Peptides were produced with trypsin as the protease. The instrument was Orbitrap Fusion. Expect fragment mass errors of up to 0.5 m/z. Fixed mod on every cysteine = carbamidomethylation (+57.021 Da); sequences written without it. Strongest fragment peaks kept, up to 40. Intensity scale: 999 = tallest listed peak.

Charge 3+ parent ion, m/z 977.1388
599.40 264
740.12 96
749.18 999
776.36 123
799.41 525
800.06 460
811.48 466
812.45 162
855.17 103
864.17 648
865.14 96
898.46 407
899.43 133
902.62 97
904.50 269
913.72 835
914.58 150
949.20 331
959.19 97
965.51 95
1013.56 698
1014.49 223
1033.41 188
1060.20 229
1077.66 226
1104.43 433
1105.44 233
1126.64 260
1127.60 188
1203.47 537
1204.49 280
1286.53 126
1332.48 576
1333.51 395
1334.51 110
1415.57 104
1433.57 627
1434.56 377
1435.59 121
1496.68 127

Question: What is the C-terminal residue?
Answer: Lysine [K].

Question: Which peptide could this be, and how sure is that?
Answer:
1) WMMDIVQEAVETPLCIDSPDPEILK | 99%

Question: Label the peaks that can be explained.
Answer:
599.40 → y5
749.18 → y13++
776.36 → b6
799.41 → y14++
811.48 → y7
812.45 → y7 iso1
864.17 → y15++
898.46 → y8
899.43 → y8 iso1
902.62 → b15++
904.50 → b7 or y16-H2O++
913.72 → y16++
949.20 → y17++
959.19 → b16++
1013.56 → y9 or y18++
1033.41 → b8
1060.20 → b18++
1077.66 → y19++
1104.43 → b9
1105.44 → b9 iso1
1126.64 → y10
1127.60 → y10 iso1
1203.47 → b10
1204.49 → b10 iso1
1286.53 → y11
1332.48 → b11
1333.51 → b11 iso1
1415.57 → b12-H2O
1433.57 → b12
1434.56 → b12 iso1
1496.68 → y13

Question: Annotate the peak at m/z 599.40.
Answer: m/z 599.40 is labelled y5, which refers to the last 5 residues (PEILK), charge 1+.

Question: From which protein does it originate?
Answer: Methylcorrinoid:tetrahydrofolate methyltransferase (mtqA, P0DX08), residues 59 to 83.

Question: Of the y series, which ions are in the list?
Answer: y5, y7, y8, y10, y11, y13, y14, y15, y16, y17 and y19.